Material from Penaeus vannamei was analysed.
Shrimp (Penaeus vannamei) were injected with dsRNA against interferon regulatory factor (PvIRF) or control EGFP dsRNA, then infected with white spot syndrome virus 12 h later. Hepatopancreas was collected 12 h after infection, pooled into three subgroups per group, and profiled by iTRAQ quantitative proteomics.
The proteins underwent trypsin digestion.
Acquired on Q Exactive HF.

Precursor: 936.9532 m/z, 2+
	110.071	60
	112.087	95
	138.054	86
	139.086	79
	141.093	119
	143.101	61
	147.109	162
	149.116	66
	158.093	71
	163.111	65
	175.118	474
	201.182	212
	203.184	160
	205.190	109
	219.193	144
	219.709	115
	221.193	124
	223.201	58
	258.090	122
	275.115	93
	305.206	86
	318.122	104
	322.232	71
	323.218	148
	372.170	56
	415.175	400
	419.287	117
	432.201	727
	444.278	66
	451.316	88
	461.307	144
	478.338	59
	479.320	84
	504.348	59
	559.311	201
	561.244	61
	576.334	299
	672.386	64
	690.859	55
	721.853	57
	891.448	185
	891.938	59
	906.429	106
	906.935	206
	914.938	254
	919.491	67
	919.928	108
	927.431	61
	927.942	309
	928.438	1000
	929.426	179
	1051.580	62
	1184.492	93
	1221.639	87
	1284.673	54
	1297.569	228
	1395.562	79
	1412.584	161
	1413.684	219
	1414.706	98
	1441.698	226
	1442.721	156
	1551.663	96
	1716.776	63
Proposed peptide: (+304.21)-RDIFTNTC(+57.02)EPC(+57.02)R - almost certain, 99%
PTMs: an iTRAQ 8-plex tag on the N-terminus, carbamidomethylation on C8 and carbamidomethylation on C11
Theoretical neutral mass: 1871.8925 Da
Intensity explained: 51%
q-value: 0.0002
Protein match: Putative basement membrane-specific heparan sulfate proteoglycan core protein isoform X11 (C7M84_005268, A0A3R7SUV3)
Protein positions: 560-571
Termini: one end was not made by the enzyme
Order not shown by the fragments: F4-N6, T7-C8, P10-C11
Labelled peaks:
	110.071	60 (none)
	112.087	95 (immonium R-NH3)
	138.054	86 (none)
	139.086	79 (none)
	141.093	119 (none)
	143.101	61 (none)
	147.109	162 (none)
	149.116	66 (none)
	158.093	71 (y1-NH3)
	163.111	65 (none)
	175.118	474 (y1)
	201.182	212 (none)
	203.184	160 (none)
	205.190	109 (none)
	219.193	144 (none)
	219.709	115 (none)
	221.193	124 (none)
	223.201	58 (none)
	258.090	122 (internal-PC(+57.02))
	275.115	93 (none)
	305.206	86 (none)
	318.122	104 (y2-NH3)
	322.232	71 (none)
	323.218	148 (none)
	372.170	56 (none)
	415.175	400 (y3-NH3)
	419.287	117 (none)
	432.201	727 (y3)
	444.278	66 (none)
	451.316	88 (none)
	461.307	144 (b1)
	478.338	59 (none)
	479.320	84 (none)
	504.348	59 (none)
	559.311	201 (b2-NH3)
	561.244	61 (y4)
	576.334	299 (b2)
	672.386	64 (b3-NH3)
	690.859	55 (none)
	721.853	57 (none)
	891.448	185 (none)
	891.938	59 (none)
	906.429	106 (none)
	906.935	206 (none)
	914.938	254 (none)
	919.491	67 (none)
	919.928	108 (none)
	927.431	61 (none)
	927.942	309 (p-H2O^2+)
	928.438	1000 (p-NH3^2+)
	929.426	179 (none)
	1051.580	62 (b6)
	1184.492	93 (y9)
	1221.639	87 (none)
	1284.673	54 (none)
	1297.569	228 (y10)
	1395.562	79 (y11-NH3)
	1412.584	161 (y11)
	1413.684	219 (none)
	1414.706	98 (none)
	1441.698	226 (b9)
	1442.721	156 (none)
	1551.663	96 (none)
	1716.776	63 (none)